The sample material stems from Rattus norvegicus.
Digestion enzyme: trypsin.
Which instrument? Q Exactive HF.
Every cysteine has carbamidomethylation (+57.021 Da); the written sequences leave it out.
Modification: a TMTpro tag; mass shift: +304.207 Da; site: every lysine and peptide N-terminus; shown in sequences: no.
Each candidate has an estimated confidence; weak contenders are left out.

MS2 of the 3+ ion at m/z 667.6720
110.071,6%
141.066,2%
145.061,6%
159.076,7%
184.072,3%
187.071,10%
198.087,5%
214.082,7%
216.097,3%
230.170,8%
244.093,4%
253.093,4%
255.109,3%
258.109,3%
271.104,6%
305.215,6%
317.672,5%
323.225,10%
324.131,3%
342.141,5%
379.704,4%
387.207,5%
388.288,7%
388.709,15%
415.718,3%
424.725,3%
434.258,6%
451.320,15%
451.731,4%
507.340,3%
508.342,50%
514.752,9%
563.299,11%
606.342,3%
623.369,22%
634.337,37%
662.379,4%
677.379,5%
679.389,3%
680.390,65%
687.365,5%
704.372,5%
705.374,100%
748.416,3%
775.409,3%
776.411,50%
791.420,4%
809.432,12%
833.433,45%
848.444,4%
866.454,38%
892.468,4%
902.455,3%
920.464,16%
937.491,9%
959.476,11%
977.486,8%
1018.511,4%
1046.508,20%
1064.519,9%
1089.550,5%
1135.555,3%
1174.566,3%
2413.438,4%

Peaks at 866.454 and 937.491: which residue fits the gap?
The step is 71.037; alanine (A) has residue mass 71.037 and matches it.

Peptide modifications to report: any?
No reportable modification.

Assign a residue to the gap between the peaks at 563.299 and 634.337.
The two peaks differ by 71.038; this matches alanine (A), residue mass 71.037.

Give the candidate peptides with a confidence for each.
EEAAAGSGSAGEGDGK [99%]

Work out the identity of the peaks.
141.066 internal SA-H2O; 145.061 internal GS; 159.076 internal SA; 187.071 internal GE; 198.087 internal AGS-H2O; 216.097 internal AGS; 244.093 internal GEG; 258.109 internal AGE; 305.215 intact tag; 424.725 y(6)-H2O^2; 434.258 b(1); 451.320 y(1); 508.342 y(2); 563.299 b(2); 606.342 a(3); 623.369 y(3); 634.337 b(3); 662.379 y(4)-H2O; 677.379 a(4); 680.390 y(4); 687.365 b(4)-H2O; 705.374 b(4); 748.416 a(5); 776.411 b(5); 791.420 y(5)-H2O; 809.432 y(5); 833.433 b(6); 848.444 y(6)-H2O; 866.454 y(6); 892.468 a(7); 902.455 b(7)-H2O; 920.464 b(7); 937.491 y(7); 959.476 b(8)-H2O; 977.486 b(8); 1046.508 b(9)-H2O; 1064.519 b(9); 1135.555 b(10); 1174.566 b(11)-H2O